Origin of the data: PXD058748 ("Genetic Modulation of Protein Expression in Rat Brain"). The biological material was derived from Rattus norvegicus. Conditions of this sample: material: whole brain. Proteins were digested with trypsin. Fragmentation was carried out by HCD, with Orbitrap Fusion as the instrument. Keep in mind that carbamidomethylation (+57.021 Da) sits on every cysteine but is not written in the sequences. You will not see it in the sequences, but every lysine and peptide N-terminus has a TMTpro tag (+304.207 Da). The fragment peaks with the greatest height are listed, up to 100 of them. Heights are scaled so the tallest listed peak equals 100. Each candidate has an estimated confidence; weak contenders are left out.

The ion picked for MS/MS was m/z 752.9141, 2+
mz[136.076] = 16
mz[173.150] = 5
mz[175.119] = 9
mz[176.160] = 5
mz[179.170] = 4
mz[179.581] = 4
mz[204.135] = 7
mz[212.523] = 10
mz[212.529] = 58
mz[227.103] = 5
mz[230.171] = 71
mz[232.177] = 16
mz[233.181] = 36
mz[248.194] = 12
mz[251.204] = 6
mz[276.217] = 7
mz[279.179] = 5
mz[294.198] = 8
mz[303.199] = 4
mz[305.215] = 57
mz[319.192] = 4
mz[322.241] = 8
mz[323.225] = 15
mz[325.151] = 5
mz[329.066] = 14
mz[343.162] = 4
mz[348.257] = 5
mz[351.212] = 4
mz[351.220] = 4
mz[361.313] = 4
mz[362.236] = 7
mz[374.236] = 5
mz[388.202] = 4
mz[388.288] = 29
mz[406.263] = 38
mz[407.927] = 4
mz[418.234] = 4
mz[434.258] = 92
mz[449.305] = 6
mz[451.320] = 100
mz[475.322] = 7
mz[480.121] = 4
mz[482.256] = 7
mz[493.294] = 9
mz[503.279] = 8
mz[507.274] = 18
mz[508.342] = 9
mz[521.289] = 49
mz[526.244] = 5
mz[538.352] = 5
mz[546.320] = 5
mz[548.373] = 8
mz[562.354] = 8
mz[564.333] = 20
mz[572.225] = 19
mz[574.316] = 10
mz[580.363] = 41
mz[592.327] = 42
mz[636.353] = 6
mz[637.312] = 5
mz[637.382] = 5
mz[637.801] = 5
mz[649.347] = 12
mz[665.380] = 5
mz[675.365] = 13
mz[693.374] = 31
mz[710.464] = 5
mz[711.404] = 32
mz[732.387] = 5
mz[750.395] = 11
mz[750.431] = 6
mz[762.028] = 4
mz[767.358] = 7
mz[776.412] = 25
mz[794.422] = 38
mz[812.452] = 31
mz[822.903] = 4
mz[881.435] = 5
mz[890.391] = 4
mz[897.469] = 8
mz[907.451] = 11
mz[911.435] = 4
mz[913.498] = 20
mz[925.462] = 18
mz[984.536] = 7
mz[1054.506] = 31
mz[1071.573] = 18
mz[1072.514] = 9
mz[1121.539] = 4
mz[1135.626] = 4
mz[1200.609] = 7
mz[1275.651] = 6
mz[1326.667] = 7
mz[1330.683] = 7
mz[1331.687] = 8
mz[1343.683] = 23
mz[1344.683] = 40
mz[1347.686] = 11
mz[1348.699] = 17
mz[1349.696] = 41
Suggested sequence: ESATTMEK (0.99)
Theoretical neutral mass: 1503.8100 Da
Mass error: +2.4 ppm
Intensity explained: 50%
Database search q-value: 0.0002
Source protein: HEAT repeat containing 5B (Heatr5b, A0ABK0LGW6)
Position in protein: 1420-1427
Taxon: Rattus norvegicus
Peak labels:
451.320 y1
434.258 b1
305.215 cleaved tag
521.289 b2
592.327 b3
580.363 y2
406.263 a1
794.422 b5
711.404 y3
1054.506 b7
693.374 b4
812.452 y4
776.412 b5-H2O
564.333 a3
913.498 y5
1071.573 y7
925.462 b6
675.365 b4-H2O
907.451 b6-H2O
574.316 b3-H2O
493.294 a2
503.279 b2-H2O
562.354 y2-H2O
897.469 a6
984.536 y6
665.380 a4